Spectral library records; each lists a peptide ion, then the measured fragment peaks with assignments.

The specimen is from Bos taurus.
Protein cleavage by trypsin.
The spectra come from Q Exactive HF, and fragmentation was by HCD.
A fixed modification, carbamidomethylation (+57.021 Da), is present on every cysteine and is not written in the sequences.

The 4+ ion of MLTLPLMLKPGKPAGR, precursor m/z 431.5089
169.1331	118	?
172.1152	569	?
175.1193	186	y1
183.1489	434	?
187.1438	905	?
197.1277	122	?
211.1441	509	?
215.1396	232	?
216.2834	177	?
216.3100	741	?
217.1371	999	a2
242.1848	154	?
245.1315	225	b2
269.9562	75	?
283.1740	95	internal KPG
288.2034	96	?
303.1770	141	y3
304.1161	323	?
324.2265	77	internal LPL
328.1696	86	b3-H2O
342.1836	393	internal PLM
343.1930	88	?
355.6982	81	?
361.0282	217	?
400.2292	476	y4
401.2875	337	?
455.2711	166	internal LPLM
480.3300	369	?
500.3562	117	?
584.3588	101	y11 2+
593.4198	166	?
632.8699	134	y12 2+
682.4002	826	y7
923.5726	114	y9
973.9503	82	?
1226.2394	91	?
1460.4163	88	?
Estimated probability: 0.99

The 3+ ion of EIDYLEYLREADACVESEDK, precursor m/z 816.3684
143.1180	129	?
147.1127	424	y1
157.1339	296	?
159.0915	135	?
165.1026	114	?
169.1340	232	?
173.1281	182	?
175.1195	193	?
185.1286	193	?
185.1658	158	?
187.1445	309	?
197.1280	524	?
201.1234	191	?
213.1600	116	?
214.1533	129	?
215.1392	999	a2
217.1325	117	?
225.1243	150	b2-H2O
230.0769	118	?
233.1649	201	?
235.1187	381	?
242.1492	118	?
243.1343	376	b2
245.1289	235	?
249.1624	140	?
251.1022	182	?
258.1439	188	?
261.1596	192	?
304.1261	550	y5 2+
316.1740	195	?
340.1489	244	b3-H2O
356.2203	126	?
473.2477	130	?
475.2206	166	?
478.2112	132	y4
503.2146	313	b4-H2O
607.2524	156	y5
616.2907	115	b5-H2O
617.3635	130	?
706.3151	118	y6
807.3673	193	?
808.3991	386	?
861.4244	153	?
879.4208	182	?
888.4927	114	?
890.4312	192	?
907.4063	121	y15 2+
907.9091	167	y15 2+ 13C
921.4785	196	?
922.4611	122	?
937.4015	162	y8
960.4830	208	?
963.9382	180	y16 2+
964.4281	207	?
978.4850	242	?
1001.9667	134	?
1003.5201	167	?
1045.4568	141	y17 2+
1068.5450	287	?
1078.5308	133	?
1102.9971	126	y18 2+
1156.6000	220	?
1196.5883	146	?
1324.6655	154	b10
Estimated probability: 0.99

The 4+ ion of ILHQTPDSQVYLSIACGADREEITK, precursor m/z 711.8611
147.1127	492	y1
173.1284	304	?
175.1191	344	?
181.0974	423	?
183.1126	266	?
185.0918	211	?
199.0712	158	?
201.1234	922	?
213.0867	280	?
215.1404	195	?
229.1182	671	?
235.1453	152	?
248.1599	546	y2
249.1587	587	?
250.1181	200	?
263.1406	168	?
277.1534	284	?
290.0800	356	?
292.1289	999	?
304.1115	610	?
346.1781	207	internal YLS-H2O
361.2456	202	y3
364.1859	205	internal YLS
364.2336	206	b3
392.1815	406	?
403.1677	198	?
419.1938	286	?
428.1732	150	?
501.7577	195	b9-H2O 2+
510.7563	161	b9 2+
566.3552	153	?
575.3358	163	b5-H2O
593.3403	564	b5
598.2988	162	?
605.3033	447	?
625.2945	299	y11 2+
681.8296	282	y12 2+
691.6829	168	?
706.3466	170	?
725.3514	835	y13 2+
775.4343	203	y6
781.8951	232	y14 2+
782.3979	455	?
798.3814	167	?
805.4143	239	b7
807.3912	827	?
863.4283	844	y15 2+
912.9627	194	y16 2+
918.5236	154	?
940.4600	545	?
1002.4857	323	b9-H2O
1003.5020	168	b9-NH3
1018.5359	194	?
1019.5663	195	?
1020.5060	670	b9
1067.5757	152	?
1119.5833	490	b10
1132.6544	208	?
1178.5400	314	y10
1195.5925	485	?
1196.5696	221	?
1202.5413	162	?
1249.5848	237	y11
1282.6226	238	b11
Estimated probability: 0.99

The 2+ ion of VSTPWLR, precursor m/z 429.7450
141.1021	87	?
145.0973	115	?
147.1126	127	?
149.0436	22	?
153.1017	51	?
158.0920	31	y1-NH3
159.0912	55	immonium W
159.1128	103	a2
169.0973	105	b2-H2O
171.0762	37	?
171.1123	30	?
173.0921	85	?
173.1284	999	?
175.1189	193	y1
181.0964	33	?
185.1648	27	?
187.1076	71	b2
196.1432	26	?
197.1284	74	?
201.0877	91	?
201.1229	220	?
214.1561	25	?
216.8844	137	?
216.9108	60	?
225.1234	32	?
226.1544	83	?
229.1183	24	?
243.1343	24	?
244.1655	494	?
256.1430	22	?
260.1963	57	?
270.1449	64	b3-H2O
284.1398	27	?
286.1708	77	y4 2+
288.2043	87	y2
304.1094	36	?
314.1702	158	?
327.6875	38	y5-H2O 2+
341.0143	34	?
345.2271	28	?
359.0292	90	?
369.2756	59	?
371.2261	27	?
386.2468	32	?
411.2976	174	?
414.2456	22	?
457.3221	25	?
458.3094	84	?
474.2817	153	y3
554.3099	38	y4-NH3
571.3350	540	y4
573.3339	98	?
617.3430	53	?
628.3543	33	?
629.3734	55	?
656.3923	59	?
657.3990	184	?
672.3840	152	y5
686.4191	89	?
689.3725	38	?
715.3798	25	?
723.3904	30	?
759.4150	225	y6
769.3986	31	?
Estimated probability: 0.99